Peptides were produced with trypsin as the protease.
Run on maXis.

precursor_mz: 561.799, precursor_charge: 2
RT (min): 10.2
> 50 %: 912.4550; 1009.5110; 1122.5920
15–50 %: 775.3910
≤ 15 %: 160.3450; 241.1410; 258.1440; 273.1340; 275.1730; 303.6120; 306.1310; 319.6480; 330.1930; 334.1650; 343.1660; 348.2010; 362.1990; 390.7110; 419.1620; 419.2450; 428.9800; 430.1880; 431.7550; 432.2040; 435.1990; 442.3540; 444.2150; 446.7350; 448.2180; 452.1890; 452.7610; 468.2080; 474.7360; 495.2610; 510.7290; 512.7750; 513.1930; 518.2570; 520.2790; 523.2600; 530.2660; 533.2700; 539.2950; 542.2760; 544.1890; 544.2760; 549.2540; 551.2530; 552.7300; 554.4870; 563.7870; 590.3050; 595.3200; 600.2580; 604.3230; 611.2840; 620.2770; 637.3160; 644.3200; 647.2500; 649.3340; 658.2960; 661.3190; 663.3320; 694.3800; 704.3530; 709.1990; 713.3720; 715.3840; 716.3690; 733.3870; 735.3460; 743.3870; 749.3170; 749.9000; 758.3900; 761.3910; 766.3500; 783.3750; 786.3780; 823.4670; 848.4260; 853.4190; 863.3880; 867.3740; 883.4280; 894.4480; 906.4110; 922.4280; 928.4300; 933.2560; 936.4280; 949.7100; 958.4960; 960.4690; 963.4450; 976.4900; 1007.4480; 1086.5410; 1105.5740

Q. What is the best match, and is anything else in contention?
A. LPHANEVSQK
Conf.: 99%

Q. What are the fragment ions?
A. 258.1440 (y2-NH3), 275.1730 (y2), 330.1930 (b3-H2O), 348.2010 (b3), 362.1990 (y3), 419.2450 (b4), 448.2180 (y8-NH3^2), 452.1890 (internal HANE), 590.3050 (y5), 644.3200 (b6-H2O), 704.3530 (y6), 743.3870 (b7-H2O), 761.3910 (b7), 775.3910 (y7), 848.4260 (b8), 894.4480 (y8-H2O), 912.4550 (y8), 976.4900 (b9), 1009.5110 (y9), 1122.5920 (parent)

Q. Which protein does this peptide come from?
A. Apolipoprotein A-IV (APOA4, P06727), residues 114 to 123.

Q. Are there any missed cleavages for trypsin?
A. No missed sites.

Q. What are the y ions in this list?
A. y2, y3, y5, y6, y7, y8 and y9.

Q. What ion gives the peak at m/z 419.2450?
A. Ion: b4. m/z: 419.2450. Corresponds to the first 4 residues (LPHA), charge 1+.